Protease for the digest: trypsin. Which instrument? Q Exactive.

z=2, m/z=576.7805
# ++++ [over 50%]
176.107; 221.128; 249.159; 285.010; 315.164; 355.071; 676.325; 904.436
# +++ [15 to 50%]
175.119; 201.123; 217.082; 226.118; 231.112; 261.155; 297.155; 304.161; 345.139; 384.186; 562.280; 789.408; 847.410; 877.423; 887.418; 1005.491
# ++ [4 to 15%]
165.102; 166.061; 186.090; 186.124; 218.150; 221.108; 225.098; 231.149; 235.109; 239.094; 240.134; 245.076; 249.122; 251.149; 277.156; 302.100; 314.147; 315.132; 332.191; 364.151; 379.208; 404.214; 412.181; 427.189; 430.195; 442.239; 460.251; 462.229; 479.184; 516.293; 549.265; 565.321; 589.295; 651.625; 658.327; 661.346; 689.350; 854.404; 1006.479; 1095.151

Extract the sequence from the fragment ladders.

The neutral mass is 1151.546 Da for the 2+ precursor at m/z 576.7805.

For the y series, read from the C-terminus and start from water plus a proton (19.018):
y2 261.155: +242.137 = a gap that fits E + L/I, or K + N (order open)
y3 332.191: +71.036 = A
y4 460.251: +128.060 = Q
y5 589.295: +129.044 = E
y6 676.325: +87.030 = S
y7 789.408: +113.083 = L/I
y8 904.436: +115.028 = D
y9 1005.491: +101.055 = T
Last y ion to MH+: 147.06 = F

b series, read from the N-terminus, beginning at a proton (1.007):
b2 249.122: +248.115 = a gap that fits F + T (order open)
b3 364.151: +115.029 = D

The steps fix FTDLSEQA{242.137}, where a mass stands for residues that they leave open. Each L may be isoleucine.

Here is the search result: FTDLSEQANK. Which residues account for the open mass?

NK accounts for the 242.137 gap (calc. 242.138).
Whole peptide: calculated 1151.546 Da, measured 1151.546.

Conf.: secure
Annotated peaks: {"a2": 221.128, "b2-H2O": 231.112, "b2": 249.122, "y2": 261.155, "internal QAN": 314.147, "y3-NH3": 315.164, "y3": 332.191, "internal SEQ": 345.139, "b3": 364.151, "y4-H2O": 442.239, "y4": 460.251, "y5": 589.295, "y6": 676.325, "y7": 789.408, "y8": 904.436, "y9": 1005.491}